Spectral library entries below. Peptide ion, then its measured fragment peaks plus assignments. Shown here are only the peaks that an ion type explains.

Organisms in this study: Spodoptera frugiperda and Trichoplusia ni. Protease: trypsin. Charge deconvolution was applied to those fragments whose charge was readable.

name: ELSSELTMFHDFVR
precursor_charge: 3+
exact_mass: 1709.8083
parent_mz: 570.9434
productMz: [175.0713, 175.1190, 215.1396, 286.1045, 304.1148, 337.1740, 476.2289, 526.7572, 536.2847, 673.3439, 820.4139, 951.4498, 1052.4994, 1165.5833]
int: [10, 23, 100, 18, 12, 14, 22, 46, 19, 75, 76, 46, 85, 75]
annotation: ["int SS", "y1", "a2", "int SSE-H2O", "int SSE", "y5++", "y7++", "y8++", "y4", "y5", "y6", "y7", "y8", "y9"]
Confidence in the match: confident